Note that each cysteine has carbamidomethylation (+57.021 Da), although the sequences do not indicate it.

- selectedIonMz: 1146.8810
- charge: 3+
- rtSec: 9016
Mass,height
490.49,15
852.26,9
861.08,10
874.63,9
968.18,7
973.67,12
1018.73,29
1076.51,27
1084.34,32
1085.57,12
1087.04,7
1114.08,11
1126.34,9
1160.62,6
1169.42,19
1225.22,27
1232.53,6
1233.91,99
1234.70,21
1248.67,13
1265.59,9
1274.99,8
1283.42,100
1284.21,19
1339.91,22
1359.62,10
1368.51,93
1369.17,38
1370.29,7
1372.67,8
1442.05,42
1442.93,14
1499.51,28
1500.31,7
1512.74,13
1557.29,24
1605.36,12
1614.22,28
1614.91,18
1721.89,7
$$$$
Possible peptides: {"VLNDDFGLVEGLMTTIHAYTGDQNTQDAPHR(+10.01)": "99%"}
Modified residues: a heavy SILAC label on R31
Chemical formula: C141[13C]6H226N38[15N]4O51S
Error: +0.8 ppm
Explained intensity: 69%
Backbone bonds with an ion: 17 of 30
Precursor neutral mass: 3437.621 Da
Peak annotations: 490.49 [y(4)], 861.08 [y(15)(2+)], 874.63 [b(8)], 968.18 [y(17)(2+)], 973.67 [b(9)], 1018.73 [y(18)(2+)], 1076.51 [y(9)], 1084.34 [y(19)(2+)], 1087.04 [b(20)-18(2+)], 1114.08 [y(30)(3+)], 1169.42 [y(21)(2+)], 1233.91 [y(22)(2+)], 1248.67 [y(11)], 1283.42 [y(23)(2+)], 1339.91 [y(24)(2+)], 1368.51 [y(25)(2+)], 1442.05 [y(26)(2+)], 1499.51 [y(27)(2+)], 1512.74 [y(13)], 1614.22 [y(29)(2+)]

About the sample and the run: The sample was taken from Staphylococcus aureus subsp. aureus str. Newman. Proteins were digested with trypsin. Acquired with CID fragmentation. The fragment scans are low resolution (about ±0.5 m/z).